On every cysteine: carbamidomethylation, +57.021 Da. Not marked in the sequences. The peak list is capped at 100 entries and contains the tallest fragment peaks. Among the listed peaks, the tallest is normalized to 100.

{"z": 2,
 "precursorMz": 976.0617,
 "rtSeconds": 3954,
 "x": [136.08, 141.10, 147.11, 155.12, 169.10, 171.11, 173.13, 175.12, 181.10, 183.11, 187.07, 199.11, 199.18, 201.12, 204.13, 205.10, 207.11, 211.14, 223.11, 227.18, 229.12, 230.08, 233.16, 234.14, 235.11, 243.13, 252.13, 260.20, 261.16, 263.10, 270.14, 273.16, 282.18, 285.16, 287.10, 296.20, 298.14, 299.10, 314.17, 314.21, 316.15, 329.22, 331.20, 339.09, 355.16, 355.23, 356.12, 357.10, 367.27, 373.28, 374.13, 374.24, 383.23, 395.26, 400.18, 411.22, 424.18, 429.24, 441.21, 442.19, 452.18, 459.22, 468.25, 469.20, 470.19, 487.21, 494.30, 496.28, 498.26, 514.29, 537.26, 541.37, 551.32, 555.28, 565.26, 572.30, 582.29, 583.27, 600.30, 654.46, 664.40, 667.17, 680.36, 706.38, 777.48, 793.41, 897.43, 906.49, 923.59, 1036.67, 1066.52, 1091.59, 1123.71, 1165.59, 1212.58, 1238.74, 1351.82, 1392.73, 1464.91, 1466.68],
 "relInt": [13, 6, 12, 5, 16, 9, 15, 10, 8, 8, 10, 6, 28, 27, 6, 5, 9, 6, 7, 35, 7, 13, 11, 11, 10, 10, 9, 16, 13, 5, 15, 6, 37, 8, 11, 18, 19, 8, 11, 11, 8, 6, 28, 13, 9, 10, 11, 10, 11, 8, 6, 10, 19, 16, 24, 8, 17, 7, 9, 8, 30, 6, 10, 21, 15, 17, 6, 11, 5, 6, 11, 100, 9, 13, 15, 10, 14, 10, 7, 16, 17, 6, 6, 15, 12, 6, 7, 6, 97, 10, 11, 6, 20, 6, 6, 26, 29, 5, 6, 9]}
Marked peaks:
147.11	y1 +K
260.20	y2 +L
373.28	y3 +L
541.37	y5 +PA
654.46	y6 +L
923.59	y9 +PTA
1036.67	y10 +I
1123.71	y11 +S
1238.74	y12 +D
1351.82	y13 +L
1464.91	y14 +I
171.11	b2 +IG
285.16	b3 +N
400.18	b4 +D
487.21	b5 +S
600.30	b6 +I
469.20	b5-H2O
470.19	b5-NH3
582.29	b6-H2O
583.27	b6-NH3
897.43	b9-H2O
1392.73	b14-H2O
459.22	a5
572.30	a6
252.13	int PTA-H2O
270.14	int PTA
282.18	int ALP
287.10	int GND
296.20	int SIL-H2O
298.14	int DSI-H2O
314.21	int SIL
316.15	int DSI
374.13	int GNDS
383.23	int IPTA
395.26	int LPAL
429.24	int DSIL
551.32	int PTALPA
Proposed peptide: IGNDSILDSIPTALPALLK
Conf.: 99%
Mods: none | Elemental formula: C88H151N21O28 | Calculated monoisotopic mass: 1950.1037 Da | Share of listed intensity explained: 50% | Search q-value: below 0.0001 | Protein's organism: Aliivibrio salmonicida | Measured neutral mass: 1950.109 Da | Residues the ladder does not order: I1-G2, P11-A13, P15-A16

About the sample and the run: organism=Aliivibrio salmonicida LFI1238. The sample: strain: LFI1238; medium: minimal medium with 1% beta-chitin as sole carbon source; time: mid-exponential phase. Proteolytic enzyme: trypsin. Spectra were acquired by HCD fragmentation; the instrument was Q Exactive.